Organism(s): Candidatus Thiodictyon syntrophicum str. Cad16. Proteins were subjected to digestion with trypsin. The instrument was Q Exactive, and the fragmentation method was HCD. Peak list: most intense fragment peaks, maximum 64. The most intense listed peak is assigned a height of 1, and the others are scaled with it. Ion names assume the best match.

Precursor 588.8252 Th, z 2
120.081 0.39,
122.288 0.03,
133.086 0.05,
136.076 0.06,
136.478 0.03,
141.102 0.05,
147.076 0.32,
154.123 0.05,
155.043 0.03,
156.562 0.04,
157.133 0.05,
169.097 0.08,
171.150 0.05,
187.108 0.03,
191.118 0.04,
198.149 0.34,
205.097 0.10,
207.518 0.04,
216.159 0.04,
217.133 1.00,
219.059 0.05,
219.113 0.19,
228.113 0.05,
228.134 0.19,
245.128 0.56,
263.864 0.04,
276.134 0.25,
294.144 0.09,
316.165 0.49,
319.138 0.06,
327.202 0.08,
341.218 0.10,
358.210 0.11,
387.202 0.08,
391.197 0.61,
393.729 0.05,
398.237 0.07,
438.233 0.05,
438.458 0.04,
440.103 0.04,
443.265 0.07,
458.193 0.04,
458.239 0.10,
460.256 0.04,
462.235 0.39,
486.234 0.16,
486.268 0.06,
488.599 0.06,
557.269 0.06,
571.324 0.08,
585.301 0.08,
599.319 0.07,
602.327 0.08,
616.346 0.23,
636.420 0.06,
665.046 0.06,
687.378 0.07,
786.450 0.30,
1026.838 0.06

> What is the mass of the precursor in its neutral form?
The neutral mass is 1175.636 Da, from (m/z − 1.00728) × 2.

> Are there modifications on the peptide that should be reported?
None.

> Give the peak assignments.
y2 at 147.076; y3 at 294.144; y4 at 391.197; y5 at 462.235; b2 at 205.097; b3 at 276.134; b6 at 616.346; b8 at 786.450; b5-NH3 at 486.234; b6-NH3 at 599.319; int. APF at 316.165; int. NLV at 327.202; int. INL at 341.218; int. APFA at 387.202; int. NLVA at 398.237; Imm-F at 120.081

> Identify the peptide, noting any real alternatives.
FGAINLVAPFAG
Certainty: 0.99
Other possibilities: nothing close